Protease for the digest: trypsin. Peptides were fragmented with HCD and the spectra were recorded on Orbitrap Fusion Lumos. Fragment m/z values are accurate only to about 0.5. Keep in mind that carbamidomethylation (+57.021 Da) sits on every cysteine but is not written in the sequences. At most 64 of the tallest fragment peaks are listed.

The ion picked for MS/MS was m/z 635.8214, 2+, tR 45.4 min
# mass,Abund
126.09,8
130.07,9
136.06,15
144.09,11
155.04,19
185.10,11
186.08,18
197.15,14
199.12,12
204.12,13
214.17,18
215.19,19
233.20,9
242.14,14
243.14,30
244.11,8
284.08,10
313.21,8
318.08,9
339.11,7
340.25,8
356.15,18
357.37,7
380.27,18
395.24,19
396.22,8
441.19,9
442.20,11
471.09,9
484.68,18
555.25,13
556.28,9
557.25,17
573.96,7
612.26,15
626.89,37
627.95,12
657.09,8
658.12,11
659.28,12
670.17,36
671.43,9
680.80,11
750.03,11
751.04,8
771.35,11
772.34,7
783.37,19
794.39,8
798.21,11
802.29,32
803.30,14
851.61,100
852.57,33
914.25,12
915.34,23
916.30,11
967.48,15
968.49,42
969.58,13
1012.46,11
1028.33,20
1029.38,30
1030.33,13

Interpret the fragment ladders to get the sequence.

For the precursor at m/z 635.8214 in charge state 2+, the neutral mass is 1269.628 Da.

Starting from water plus a proton (19.018), the y series reads from the C-terminus:
y 185.10: +166.08 = a stretch that the mass alone does not identify
y 313.21: +128.11 = K/Q
y 442.20: +128.99 = E
y 557.25: +115.05 = D
y 670.17: +112.92 = L/I
y 783.37: +113.20 = L/I
y 1029.38: +246.01 = possibly D + M, or F + V, or M(+15.99) + V (order not shown)
Subtract the last y ion from the whole peptide (MH+): 241.26 = possibly K/Q + L/I (order not shown)

From these steps alone: (241.26 Da)(246.01 Da)LLDE(K/Q)(166.08 Da). Read L as L or I.

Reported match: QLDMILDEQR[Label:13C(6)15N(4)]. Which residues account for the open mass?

QL accounts for the 241.26 gap (calc. 241.143).
DM accounts for the 246.01 gap (calc. 246.067).
R[Label:13C(6)15N(4)] accounts for the 166.08 gap (calc. 166.109).
Its calculated mass is 1269.626 Da, and the precursor gives 1269.628.

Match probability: 0.99
Explained peaks:
- 185.10: y1
- 214.17: a2
- 242.14: b2
- 313.21: y2
- 339.11: b3-H2O
- 442.20: y3
- 471.09: b4-NH3
- 557.25: y4
- 626.89: parent-H2O^2+
- 670.17: y5
- 783.37: y6
- 1012.46: y8-NH3
- 1029.38: y8
- 1030.33: y8 M+1